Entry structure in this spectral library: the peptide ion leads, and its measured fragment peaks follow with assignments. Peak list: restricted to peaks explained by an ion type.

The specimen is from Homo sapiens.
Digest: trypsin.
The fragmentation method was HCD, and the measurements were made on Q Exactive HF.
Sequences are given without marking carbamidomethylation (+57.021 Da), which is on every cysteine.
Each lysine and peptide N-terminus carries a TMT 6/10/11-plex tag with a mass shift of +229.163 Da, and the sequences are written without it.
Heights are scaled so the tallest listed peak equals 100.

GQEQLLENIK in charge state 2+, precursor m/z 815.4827
226.082 3 internal EN-H2O
230.170 100 cleaved tag
240.098 4 internal QE-H2O
242.149 9 internal QL
243.134 3 internal LE
244.093 3 internal EN
258.109 4 internal QE
259.197 6 a1
287.191 16 b1
357.176 4 internal LEN
359.249 2 y1-NH3
376.275 58 y1
386.167 2 internal QEQ
387.255 13 a2
415.250 21 b2
489.360 22 y2
516.298 16 a3
544.293 35 b3
586.377 4 y3-NH3
603.403 20 y3
644.356 15 a4
672.351 60 b4
714.435 2 y4-H2O
715.418 2 y4-NH3
732.445 19 y4
757.440 17 a5
785.435 45 b5
806.477 2 precursor-H2O 2+
806.969 6 precursor-NH3 2+
845.529 17 y5
870.524 6 a6
898.519 25 b6
958.612 8 y6
999.566 4 a7
1027.562 23 b7
1069.648 3 y7-NH3
1086.669 4 y7
1113.609 2 a8
1124.579 3 b8-NH3
1141.605 26 b8
1215.712 4 y8
1254.687 7 b9
Match confidence: 99%

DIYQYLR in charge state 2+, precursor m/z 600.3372
112.087 1 imm(R-NH3)
136.076 13 imm(Y)
158.093 2 y1-NH3
175.119 9 y1
230.170 100 cleaved tag
271.177 2 y2-NH3
345.196 6 b1
430.286 2 a2
434.240 1 y3-NH3
458.281 6 b2
593.349 1 a3
621.345 6 b3
721.409 2 a4
742.388 1 y5
749.404 7 b4
855.472 5 y6
912.467 1 b5
Match confidence: 99%

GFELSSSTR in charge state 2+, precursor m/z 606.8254
112.087 10 imm(R-NH3)
120.081 18 imm(F)
157.108 2 y1-H2O
158.092 23 y1-NH3
175.119 49 y1
230.170 100 cleaved tag
259.140 10 y2-NH3
259.197 6 a1
276.167 7 y2
287.191 16 b1
346.172 5 y3-NH3
363.197 4 y3
390.202 3 y7 2+
406.265 11 a2
433.204 3 y4-NH3
434.260 16 b2
450.230 6 y4
520.237 3 y5-NH3
535.308 14 a3
537.263 8 y5
563.303 65 b3
597.820 8 precursor-H2O 2+
632.336 2 y6-H2O
633.320 3 y6-NH3
648.392 9 a4
650.347 19 y6
676.387 30 b4
735.424 5 a5
745.408 9 b5-H2O
763.419 20 b5
779.387 6 y7
822.456 6 a6
832.441 11 b6-H2O
850.451 11 b6
909.488 6 a7
919.473 6 b7-H2O
926.458 6 y8
937.482 4 b7
Match confidence: 99%

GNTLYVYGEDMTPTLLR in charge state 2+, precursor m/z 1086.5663
112.087 8 imm(R-NH3)
136.076 28 imm(Y)
157.108 7 y1-H2O
158.092 9 y1-NH3
171.113 11 internal TP-CO
175.119 60 y1
181.097 22 internal TP-H2O
187.071 4 internal GE
187.144 5 internal TL-CO
199.108 17 internal TP
199.180 9 internal LL-CO
215.139 6 internal TL
221.092 7 internal YG
227.175 5 internal LL
230.170 91 cleaved tag
259.197 11 a1
271.176 14 y2-NH3
282.145 4 internal TPT-H2O
287.191 28 b1
288.203 6 y2
294.181 19 internal PTL-H2O
300.155 4 internal TPT
302.098 9 internal GED
312.191 17 internal PTL
330.111 4 internal DMT-H2O
348.122 6 internal DMT
350.134 5 internal YGE
373.239 22 a2
384.261 9 y3-NH3
401.234 40 b2
401.287 7 y3
425.276 4 internal PTLL
465.161 12 internal YGED
474.287 58 a3
484.271 12 b3-H2O
502.282 91 b3
582.360 15 y5-NH3
587.371 51 a4
597.356 10 b4-H2O
599.387 22 y5
615.366 100 b4
683.407 4 y6-NH3
700.434 6 y6
750.434 35 a5
761.404 5 b5-NH3
778.430 96 b5
813.464 6 y7-H2O
831.475 72 y7
849.503 10 a6
877.497 40 b6
946.502 13 y8
1012.568 4 a7
1040.560 13 b7
1132.566 11 y10
1133.569 12 y10 isotope
1295.630 22 y11
1341.650 14 b10
1394.695 13 y12
1557.762 12 y13
1558.765 13 y13 isotope
1670.835 4 y14
1671.851 5 y14 isotope
Match confidence: 99%